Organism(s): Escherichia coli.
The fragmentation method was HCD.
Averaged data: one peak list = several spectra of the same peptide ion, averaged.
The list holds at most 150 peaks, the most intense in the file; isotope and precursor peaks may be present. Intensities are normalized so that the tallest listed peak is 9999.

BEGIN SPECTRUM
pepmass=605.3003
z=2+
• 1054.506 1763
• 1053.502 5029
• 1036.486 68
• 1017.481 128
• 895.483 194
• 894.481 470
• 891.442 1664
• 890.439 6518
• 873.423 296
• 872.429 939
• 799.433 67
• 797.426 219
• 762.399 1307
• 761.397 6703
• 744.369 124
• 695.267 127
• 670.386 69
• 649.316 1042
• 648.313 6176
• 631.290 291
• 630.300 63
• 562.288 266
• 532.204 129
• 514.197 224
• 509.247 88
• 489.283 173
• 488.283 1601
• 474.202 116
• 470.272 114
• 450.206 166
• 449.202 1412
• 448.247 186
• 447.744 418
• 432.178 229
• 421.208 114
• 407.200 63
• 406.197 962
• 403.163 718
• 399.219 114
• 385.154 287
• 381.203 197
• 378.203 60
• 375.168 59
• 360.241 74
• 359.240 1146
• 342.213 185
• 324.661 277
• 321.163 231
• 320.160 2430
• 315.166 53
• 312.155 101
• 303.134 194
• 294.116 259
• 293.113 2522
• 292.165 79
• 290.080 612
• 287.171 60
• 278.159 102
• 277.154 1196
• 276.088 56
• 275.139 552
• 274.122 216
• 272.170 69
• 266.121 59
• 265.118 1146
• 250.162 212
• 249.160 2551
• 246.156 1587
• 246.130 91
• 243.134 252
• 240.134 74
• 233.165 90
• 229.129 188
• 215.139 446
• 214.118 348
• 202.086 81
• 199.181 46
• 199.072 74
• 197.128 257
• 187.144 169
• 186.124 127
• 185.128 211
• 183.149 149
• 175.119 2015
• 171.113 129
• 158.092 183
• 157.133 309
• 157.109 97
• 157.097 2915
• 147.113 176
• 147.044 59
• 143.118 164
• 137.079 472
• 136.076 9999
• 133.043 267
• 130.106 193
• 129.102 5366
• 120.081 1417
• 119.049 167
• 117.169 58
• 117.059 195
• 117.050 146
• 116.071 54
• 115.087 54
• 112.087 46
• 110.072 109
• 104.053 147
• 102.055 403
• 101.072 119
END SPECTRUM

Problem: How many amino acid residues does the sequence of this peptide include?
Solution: 9 residues.

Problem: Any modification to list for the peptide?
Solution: Yes. Modification list: carbamylation on the N-terminus and carbamidomethylation on C5.

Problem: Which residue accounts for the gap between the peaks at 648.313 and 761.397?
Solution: That is a gap of 113.084, so it matches leucine or isoleucine (L/I) (residue mass 113.084).

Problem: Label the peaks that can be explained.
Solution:
ion	m/z
y1	175.119
y2	246.156
y3	359.240
y4	488.283
y5	648.313
y5²⁺	324.661
y6	761.397
y6²⁺	381.203
y7	890.439
y8	1053.502
b1	157.097
b2	320.160
b3	449.202
b4	562.288
y1-H2O	157.109
y1-NH3	158.092
y2-NH3	229.129
y3-NH3	342.213
y4-H2O	470.272
y5-H2O	630.300
y5-NH3	631.290
y6-NH3	744.369
y7-H2O	872.429
a1	129.102
a2	292.165
a3	421.208
internal IA-CO	157.133
internal IA	185.128
internal EL-CO	215.139
internal EL	243.134
internal LC[+57.0215]-CO	246.130
internal YE-CO	265.118
internal LC[+57.0215]	274.122
internal C[+57.0215]E	290.080
internal YE	293.113
internal ELC[+57.0215]-H2O	385.154
internal ELC[+57.0215]	403.163
internal YEL	406.197
internal C[+57.0215]EIA	474.202
internal ELC[+57.0215]E	532.204
immonium E	102.055
immonium R-NH3	112.087
immonium C(cam)	133.043
immonium Y	136.076
a1 M+1	130.106
immonium Y M+1	137.079
internal YE-CO M+1	266.121
internal YE M+1	294.116
b2 M+1	321.163
y3 M+1	360.241
internal YEL M+1	407.200
b3 M+1	450.206
y4 M+1	489.283
y5 M+1	649.316
y6 M+1	762.399
y7-H2O M+1	873.423
y7 M+1	891.442
y8 M+1	1054.506

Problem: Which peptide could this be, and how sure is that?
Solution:
  [+43.0058]-LYELC[+57.0215]EIAR, secure

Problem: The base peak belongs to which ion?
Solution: The peak at m/z 136.076 is assigned to immonium Y, which represents the immonium ion of tyrosine.

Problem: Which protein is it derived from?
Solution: Phosphopentomutase (deoB, P0A6K6), residues 190 to 198.